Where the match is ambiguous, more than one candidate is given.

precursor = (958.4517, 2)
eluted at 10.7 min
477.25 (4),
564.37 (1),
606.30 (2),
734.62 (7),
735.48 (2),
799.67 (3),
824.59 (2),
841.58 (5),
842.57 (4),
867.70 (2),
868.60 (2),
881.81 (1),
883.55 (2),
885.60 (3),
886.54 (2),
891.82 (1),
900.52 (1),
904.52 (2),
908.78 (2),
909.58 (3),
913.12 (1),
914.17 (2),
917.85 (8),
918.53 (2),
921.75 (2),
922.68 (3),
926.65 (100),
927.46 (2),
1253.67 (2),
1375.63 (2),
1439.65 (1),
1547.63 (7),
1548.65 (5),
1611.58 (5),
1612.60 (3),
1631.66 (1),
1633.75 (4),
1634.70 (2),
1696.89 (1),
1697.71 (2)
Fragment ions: y4 (477.25), y5 (606.30), y11++ (799.67), y8 (1253.67), b9 (1439.65)
Candidates:
* (ac)-M(ox)EESQSK(itraq8)QESNTR - highly likely, 90%
Modifications: acetylation on the N-terminus, oxidation on M1 and an iTRAQ 8-plex tag on K7
Theoretical neutral mass: 1914.8896 Da
Precursor mass error: -0.4 ppm
Share of listed intensity explained: 6%
Bond coverage: 4 of 12
Neutral mass: 1914.889 Da
Residues the ladder does not order: M1-E2, E3-Q5, S6-Q8, S10-R13

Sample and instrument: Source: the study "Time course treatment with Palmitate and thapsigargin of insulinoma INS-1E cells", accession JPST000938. Sample organism: Rattus rattus. Recorded for this sample: material: INS-1E insulinoma cells; strain: INS-1E. For digestion, trypsin was used. The peptide ions were fragmented by CID; the mass spectrometer was LTQ Orbitrap Velos. Low-resolution MS/MS; allow 0.5 m/z on fragment masses.